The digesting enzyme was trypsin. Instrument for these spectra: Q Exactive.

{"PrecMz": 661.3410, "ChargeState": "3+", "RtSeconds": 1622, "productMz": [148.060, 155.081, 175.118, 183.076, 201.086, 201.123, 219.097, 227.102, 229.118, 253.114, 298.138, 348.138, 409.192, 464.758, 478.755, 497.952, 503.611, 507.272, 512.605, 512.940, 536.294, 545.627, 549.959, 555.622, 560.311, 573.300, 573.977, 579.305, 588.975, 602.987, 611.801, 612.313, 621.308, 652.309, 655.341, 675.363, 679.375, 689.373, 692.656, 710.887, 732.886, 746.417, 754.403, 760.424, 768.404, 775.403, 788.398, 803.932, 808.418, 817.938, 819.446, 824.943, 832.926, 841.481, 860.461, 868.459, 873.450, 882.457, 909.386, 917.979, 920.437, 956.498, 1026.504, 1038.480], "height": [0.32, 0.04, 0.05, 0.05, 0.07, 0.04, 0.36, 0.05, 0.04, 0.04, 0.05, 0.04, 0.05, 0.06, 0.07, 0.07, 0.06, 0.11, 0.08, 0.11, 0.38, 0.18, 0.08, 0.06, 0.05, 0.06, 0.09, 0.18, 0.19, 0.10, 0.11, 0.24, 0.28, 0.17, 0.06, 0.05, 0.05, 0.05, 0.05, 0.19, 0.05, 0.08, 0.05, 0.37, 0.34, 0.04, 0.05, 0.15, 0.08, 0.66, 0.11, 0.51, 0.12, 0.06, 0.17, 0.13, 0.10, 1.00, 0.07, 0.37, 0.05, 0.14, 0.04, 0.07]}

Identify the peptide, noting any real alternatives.
DHRPISLHGPKPEAVEAE
Estimated confidence: almost certain

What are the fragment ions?
148.060 -> y1, 155.081 -> int GP, 201.086 -> y2-H2O, 201.123 -> int IS, 219.097 -> y2, 227.102 -> int PE, 229.118 -> int VE, 298.138 -> int PEA, 348.138 -> y3, 409.192 -> b3, 478.755 -> b8(2+), 655.341 -> prec-H2O(3+), 732.886 -> b13(2+), 768.404 -> b14(2+), 817.938 -> b15(2+), 819.446 -> b7, 873.450 -> b16-H2O(2+), 882.457 -> b16(2+), 917.979 -> b17(2+), 956.498 -> b8, 1026.504 -> y10

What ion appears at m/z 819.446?
The peak at m/z 819.446 comes from b7, that is, the first 7 residues (DHRPISL), charge 1+.